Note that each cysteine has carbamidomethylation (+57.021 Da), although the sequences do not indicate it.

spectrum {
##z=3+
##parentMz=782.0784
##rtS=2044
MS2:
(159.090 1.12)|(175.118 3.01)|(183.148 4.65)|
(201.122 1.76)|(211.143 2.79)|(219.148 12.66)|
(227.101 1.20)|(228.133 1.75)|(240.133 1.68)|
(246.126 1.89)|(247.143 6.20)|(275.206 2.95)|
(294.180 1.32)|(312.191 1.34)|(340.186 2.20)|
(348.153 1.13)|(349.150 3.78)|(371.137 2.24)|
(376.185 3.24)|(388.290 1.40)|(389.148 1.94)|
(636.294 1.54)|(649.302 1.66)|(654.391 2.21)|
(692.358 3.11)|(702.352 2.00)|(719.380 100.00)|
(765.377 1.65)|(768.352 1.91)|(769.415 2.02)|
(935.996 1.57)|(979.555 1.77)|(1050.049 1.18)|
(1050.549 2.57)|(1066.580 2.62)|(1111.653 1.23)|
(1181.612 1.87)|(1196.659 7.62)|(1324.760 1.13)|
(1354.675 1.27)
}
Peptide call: FVEVCIGSQKPYSSFLNLKK, probability 0.90
Theoretical neutral mass: 2343.2297 Da
Order not fixed by the main ion series: F1-V2, V4-Q9, P11-N17
What each peak is:
y2 275.206
y3 388.290
y10 1196.659
y11 1324.760
b2 247.143
b3 376.185
a2 219.148

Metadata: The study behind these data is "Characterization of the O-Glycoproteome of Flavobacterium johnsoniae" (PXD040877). The sample was sourced from Flavobacterium johnsoniae UW101. Recorded for this sample: strain: UW101; material: soluble fraction; extract: SDS-PAGE gel bands, trypsin digest. Digest: trypsin. MS used: Orbitrap Fusion Lumos.